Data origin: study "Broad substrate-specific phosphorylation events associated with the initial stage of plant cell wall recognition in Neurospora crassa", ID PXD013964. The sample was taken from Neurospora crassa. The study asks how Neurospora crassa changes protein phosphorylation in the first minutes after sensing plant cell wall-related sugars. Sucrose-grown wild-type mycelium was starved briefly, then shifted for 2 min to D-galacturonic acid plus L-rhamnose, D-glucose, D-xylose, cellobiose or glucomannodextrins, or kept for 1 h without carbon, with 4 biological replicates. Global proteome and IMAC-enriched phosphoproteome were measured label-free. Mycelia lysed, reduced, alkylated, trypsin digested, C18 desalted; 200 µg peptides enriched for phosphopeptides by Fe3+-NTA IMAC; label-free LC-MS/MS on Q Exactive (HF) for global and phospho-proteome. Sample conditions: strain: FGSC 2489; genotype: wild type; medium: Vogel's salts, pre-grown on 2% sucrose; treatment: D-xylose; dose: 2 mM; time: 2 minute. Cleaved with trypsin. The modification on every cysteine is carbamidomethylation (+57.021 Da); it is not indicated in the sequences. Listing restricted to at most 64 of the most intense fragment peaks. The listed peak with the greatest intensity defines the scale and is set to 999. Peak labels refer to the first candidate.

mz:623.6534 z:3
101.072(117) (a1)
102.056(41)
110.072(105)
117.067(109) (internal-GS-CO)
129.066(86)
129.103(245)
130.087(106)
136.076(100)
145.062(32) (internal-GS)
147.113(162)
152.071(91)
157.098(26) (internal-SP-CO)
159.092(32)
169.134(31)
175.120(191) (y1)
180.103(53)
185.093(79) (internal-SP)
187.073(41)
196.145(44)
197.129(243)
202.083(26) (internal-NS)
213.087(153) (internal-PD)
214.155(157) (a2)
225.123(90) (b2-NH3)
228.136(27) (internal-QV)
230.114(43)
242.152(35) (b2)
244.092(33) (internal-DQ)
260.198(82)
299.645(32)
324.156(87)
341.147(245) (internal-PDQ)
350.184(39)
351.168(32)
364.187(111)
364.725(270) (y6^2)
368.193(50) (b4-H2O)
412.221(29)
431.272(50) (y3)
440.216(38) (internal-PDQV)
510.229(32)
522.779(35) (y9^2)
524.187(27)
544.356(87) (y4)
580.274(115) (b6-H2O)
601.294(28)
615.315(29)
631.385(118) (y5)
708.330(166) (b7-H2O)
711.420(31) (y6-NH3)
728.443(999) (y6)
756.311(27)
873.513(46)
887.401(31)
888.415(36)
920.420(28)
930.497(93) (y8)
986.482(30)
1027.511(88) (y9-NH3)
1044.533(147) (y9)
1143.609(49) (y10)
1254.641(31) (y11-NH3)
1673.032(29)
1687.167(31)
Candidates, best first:
1) QLGSPDQVNSDPSLQKR (almost certain, 99%)
Modifications: none | Calculated monoisotopic mass: 1867.9388 Da | Share of listed intensity explained: 63% | From protein: Coatomer subunit alpha (NCU10066, Q7S028) | Position in protein: 1070-1086 | Order not fixed by the main ion series: Q1-L2, G3-Q7, S10-D11, Q15-K16